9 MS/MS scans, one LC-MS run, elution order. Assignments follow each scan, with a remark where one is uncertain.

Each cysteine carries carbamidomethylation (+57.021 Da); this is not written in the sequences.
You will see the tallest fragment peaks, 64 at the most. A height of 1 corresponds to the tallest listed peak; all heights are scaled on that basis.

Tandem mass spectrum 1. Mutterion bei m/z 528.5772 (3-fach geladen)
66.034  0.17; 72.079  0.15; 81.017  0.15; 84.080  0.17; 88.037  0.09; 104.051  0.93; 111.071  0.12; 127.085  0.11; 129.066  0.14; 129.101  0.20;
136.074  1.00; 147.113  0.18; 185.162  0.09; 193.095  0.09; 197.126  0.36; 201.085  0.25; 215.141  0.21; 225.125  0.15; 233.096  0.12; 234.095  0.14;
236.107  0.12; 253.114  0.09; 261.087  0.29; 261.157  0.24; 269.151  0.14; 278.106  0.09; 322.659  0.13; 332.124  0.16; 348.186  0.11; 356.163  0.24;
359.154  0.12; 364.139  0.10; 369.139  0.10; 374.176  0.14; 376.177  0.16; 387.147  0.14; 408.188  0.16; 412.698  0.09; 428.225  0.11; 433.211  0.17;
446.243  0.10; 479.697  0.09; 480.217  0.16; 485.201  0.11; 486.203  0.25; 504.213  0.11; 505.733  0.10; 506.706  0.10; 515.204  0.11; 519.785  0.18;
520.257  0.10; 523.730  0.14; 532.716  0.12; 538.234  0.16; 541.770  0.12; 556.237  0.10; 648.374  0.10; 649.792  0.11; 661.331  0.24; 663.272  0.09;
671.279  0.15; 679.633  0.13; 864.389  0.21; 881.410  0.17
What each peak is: -
Putative IDs: no peptide assigned

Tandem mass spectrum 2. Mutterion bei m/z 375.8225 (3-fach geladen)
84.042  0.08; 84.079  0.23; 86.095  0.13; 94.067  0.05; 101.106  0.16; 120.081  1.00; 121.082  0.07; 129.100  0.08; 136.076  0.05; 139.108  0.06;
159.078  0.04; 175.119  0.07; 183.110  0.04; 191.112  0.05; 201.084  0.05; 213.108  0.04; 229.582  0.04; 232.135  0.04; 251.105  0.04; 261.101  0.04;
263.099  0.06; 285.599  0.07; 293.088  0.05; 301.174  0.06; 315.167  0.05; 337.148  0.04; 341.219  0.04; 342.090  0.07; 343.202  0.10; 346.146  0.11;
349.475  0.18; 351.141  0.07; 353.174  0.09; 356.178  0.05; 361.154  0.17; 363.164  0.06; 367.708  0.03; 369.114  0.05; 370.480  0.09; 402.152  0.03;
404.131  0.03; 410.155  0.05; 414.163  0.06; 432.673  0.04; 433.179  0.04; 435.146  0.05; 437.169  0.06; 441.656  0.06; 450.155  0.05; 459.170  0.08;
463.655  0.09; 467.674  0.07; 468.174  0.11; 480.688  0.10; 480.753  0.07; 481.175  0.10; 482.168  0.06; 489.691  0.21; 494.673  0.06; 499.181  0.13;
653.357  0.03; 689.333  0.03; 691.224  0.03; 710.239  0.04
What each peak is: -
Putative IDs: not identified

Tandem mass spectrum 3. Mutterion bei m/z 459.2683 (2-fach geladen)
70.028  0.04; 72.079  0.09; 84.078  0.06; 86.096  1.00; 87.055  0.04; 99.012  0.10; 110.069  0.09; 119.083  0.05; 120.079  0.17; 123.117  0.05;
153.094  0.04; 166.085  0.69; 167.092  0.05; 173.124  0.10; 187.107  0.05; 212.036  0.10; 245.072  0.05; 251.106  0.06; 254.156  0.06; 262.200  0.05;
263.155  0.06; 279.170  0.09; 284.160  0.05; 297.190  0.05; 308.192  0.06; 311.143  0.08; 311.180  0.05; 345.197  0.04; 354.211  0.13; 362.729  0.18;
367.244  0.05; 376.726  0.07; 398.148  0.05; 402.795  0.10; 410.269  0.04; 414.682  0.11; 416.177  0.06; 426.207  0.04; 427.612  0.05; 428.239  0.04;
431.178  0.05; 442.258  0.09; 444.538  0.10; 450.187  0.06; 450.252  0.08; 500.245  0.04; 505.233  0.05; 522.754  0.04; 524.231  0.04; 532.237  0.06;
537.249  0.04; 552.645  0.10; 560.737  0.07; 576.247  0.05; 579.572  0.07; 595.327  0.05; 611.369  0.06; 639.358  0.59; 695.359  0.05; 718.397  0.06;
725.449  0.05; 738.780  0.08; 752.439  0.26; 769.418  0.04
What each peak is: -
Putative IDs: unknown

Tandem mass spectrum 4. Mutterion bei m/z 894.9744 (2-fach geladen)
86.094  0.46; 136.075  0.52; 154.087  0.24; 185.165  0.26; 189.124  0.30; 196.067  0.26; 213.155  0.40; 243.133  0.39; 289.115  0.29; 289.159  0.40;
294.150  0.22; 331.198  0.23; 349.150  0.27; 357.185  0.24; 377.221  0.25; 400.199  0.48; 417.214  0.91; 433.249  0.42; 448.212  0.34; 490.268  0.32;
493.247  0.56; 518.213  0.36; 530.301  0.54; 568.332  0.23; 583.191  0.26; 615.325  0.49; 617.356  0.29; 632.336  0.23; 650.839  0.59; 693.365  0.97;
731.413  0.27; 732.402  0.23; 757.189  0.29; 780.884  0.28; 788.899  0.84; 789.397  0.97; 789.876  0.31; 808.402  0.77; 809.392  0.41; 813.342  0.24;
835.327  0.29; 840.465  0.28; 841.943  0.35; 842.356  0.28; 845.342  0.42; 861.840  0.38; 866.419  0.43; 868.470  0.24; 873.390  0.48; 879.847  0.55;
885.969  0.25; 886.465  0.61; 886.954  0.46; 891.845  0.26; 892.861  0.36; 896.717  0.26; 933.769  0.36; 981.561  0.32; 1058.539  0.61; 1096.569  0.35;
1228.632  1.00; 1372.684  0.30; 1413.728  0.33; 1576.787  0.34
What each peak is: -
Putative IDs: none found

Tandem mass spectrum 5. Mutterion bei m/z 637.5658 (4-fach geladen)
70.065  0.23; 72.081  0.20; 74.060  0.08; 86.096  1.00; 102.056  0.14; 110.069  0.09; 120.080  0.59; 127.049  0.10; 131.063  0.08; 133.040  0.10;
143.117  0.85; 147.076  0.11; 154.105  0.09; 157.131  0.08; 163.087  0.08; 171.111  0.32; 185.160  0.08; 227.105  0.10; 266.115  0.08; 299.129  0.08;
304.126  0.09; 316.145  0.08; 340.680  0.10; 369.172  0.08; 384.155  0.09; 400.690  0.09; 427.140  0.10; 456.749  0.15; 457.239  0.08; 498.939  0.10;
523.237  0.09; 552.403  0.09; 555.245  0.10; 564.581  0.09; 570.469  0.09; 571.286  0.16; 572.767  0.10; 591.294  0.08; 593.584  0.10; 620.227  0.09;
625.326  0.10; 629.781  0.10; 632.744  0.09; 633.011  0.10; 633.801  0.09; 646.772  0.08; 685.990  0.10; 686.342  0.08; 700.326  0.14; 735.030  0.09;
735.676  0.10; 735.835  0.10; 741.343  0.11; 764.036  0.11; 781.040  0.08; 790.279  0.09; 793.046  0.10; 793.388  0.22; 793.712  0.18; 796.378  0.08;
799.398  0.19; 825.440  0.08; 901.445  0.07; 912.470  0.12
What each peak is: y1(2+) at 74.060, y5 at 571.286, y6 at 700.326, y7 at 799.398, y8 at 912.470, y8(2+) at 456.749, y19(3+) at 735.030, y20(3+) at 764.036, y21(3+) at 793.046, b2 at 171.111, b14-H2O(2+) at 735.835, a2 at 143.117, imm(P) at 70.065, imm(V) at 72.081, imm(L/I) at 86.096, imm(E) at 102.056, imm(H) at 110.069, imm(F) at 120.080
Putative IDs:
1. GISSFVVRPEEDDGFIVEGTEHK (confidence 0.90)
Calculated monoisotopic mass: 2546.2289 Da
Matched intensity: 52%
Cleavages seen: 8 of 22
Protein match: Acyl-CoA dehydrogenase (acd, I3R3Q8)
Species: Haloferax mediterranei
Residues whose order the peaks leave open: G1-I2, F5-F15, G19-H22

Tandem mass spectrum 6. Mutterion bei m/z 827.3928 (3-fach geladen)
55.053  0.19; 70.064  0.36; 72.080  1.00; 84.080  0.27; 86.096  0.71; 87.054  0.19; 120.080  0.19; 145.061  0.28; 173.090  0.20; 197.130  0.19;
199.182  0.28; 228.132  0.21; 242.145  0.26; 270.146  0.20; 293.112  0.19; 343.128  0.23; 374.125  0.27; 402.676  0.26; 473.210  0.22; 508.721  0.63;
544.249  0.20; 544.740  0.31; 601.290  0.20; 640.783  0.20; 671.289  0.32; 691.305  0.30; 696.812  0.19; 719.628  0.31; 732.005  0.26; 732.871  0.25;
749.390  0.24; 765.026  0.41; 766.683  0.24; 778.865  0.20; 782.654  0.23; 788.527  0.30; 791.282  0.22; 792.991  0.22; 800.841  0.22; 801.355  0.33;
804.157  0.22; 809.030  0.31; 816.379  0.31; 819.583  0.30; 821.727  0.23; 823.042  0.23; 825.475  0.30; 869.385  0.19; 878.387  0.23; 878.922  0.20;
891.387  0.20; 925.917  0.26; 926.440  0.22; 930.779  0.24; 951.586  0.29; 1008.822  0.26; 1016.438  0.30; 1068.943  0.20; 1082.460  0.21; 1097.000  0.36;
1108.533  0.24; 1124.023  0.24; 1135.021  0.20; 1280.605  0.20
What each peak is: -
Putative IDs: unassigned

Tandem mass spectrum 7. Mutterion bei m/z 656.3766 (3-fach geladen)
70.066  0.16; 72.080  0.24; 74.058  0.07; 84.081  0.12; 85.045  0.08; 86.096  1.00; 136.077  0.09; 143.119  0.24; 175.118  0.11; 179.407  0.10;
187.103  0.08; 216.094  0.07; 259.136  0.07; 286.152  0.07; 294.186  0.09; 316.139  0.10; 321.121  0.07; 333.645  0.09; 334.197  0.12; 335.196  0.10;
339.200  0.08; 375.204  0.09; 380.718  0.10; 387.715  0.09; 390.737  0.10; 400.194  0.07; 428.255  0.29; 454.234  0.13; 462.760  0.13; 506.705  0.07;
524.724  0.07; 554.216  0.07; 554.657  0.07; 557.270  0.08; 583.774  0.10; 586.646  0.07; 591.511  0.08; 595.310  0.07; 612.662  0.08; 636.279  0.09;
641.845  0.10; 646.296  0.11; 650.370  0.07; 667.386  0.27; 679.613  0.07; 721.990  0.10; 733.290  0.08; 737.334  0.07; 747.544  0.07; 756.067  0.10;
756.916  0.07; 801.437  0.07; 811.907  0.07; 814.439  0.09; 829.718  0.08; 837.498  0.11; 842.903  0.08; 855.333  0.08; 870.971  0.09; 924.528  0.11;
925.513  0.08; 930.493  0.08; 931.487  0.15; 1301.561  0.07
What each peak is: -
Putative IDs: no reliable match

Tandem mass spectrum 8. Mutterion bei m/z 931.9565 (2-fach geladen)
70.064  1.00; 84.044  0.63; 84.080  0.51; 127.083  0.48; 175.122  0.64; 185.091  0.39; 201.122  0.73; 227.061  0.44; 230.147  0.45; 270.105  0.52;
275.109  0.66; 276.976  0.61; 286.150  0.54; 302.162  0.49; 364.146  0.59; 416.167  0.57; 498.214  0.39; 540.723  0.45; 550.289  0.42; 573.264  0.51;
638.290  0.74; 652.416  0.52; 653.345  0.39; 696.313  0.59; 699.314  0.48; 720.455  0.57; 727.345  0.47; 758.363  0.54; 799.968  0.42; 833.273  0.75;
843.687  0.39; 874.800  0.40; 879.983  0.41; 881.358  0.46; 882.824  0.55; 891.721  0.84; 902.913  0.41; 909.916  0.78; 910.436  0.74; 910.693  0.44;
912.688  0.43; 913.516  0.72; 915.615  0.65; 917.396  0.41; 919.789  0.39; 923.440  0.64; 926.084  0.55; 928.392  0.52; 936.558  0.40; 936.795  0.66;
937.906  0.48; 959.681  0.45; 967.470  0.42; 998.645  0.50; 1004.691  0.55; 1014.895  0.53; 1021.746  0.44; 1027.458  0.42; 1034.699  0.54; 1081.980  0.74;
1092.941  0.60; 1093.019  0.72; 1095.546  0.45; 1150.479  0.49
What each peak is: -
Putative IDs: no confident match

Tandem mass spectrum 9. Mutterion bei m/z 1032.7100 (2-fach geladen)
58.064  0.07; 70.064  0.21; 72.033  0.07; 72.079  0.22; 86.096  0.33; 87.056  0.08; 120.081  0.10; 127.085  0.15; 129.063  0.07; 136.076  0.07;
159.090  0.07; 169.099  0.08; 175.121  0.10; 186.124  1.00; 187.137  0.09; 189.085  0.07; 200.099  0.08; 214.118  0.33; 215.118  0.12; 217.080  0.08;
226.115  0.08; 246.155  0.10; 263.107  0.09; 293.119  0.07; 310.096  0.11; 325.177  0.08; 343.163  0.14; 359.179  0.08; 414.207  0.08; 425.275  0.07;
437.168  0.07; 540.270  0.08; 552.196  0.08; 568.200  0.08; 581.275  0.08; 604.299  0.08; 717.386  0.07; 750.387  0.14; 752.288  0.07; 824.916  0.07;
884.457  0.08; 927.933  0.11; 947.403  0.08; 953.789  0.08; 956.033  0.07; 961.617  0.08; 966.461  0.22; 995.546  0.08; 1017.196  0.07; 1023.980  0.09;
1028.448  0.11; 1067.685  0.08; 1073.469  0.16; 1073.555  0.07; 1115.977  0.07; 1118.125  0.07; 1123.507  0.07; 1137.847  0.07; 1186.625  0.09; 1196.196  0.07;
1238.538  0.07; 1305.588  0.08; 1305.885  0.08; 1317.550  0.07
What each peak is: -
Putative IDs: no reliable match

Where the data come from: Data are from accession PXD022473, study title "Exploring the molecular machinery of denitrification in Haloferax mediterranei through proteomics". The sample originates from Haloferax mediterranei ATCC 33500. The study characterises the membrane proteome of the haloarchaeon Haloferax mediterranei grown anaerobically with nitrate (denitrifying conditions). Membranes were solubilised with Triton X-100 into micelles, which were enriched for denitrification enzymes by two anion-exchange chromatography steps, and the crude extract and eluates were analysed by LC-MS/MS. Enzyme used for proteolysis: trypsin. Dissociation method: CID.